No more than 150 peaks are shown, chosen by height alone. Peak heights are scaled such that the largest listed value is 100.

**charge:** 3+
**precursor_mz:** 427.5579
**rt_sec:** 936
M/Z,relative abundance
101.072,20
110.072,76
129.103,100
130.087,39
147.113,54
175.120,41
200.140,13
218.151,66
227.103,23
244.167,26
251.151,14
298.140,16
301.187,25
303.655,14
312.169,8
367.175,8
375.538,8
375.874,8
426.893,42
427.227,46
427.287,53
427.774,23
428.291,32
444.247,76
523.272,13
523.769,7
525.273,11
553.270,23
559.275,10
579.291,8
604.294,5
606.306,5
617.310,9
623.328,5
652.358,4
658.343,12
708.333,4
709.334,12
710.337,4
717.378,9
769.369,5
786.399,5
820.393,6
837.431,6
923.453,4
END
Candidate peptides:
- KTQHQVDPEAK: 99%
Molecular formula: C54H89N17O19
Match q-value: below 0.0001
Neutral mass: 1279.652 Da
Residues the ladder does not order: K1-Q3, P8-E9
Annotation: 101.072 (Q immonium), 110.072 (H immonium), 129.103 (y(1)-H2O), 130.087 (y(1)-NH3), 147.113 (y(1)), 200.140 (y(2)-H2O), 218.151 (y(2)), 227.103 (internal PE), 298.140 (internal PEA), 303.655 (b(5)-NH3++), 312.169 (b(5)++), 367.175 (internal TQH), 444.247 (y(4)), 559.275 (y(5)), 606.306 (b(5)-NH3), 623.328 (b(5)), 658.343 (y(6)), 769.369 (y(7)-NH3), 786.399 (y(7)), 820.393 (b(7)-NH3), 837.431 (b(7)), 923.453 (y(8))

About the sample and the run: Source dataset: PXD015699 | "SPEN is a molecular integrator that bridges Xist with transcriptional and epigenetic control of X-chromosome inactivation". The analysed material came from Mus musculus. The sample: material: nuclear extract; extract: GFP-trap immunoprecipitate. Digested with trypsin. Fragmentation was carried out by HCD, with Q Exactive HF-X as the instrument.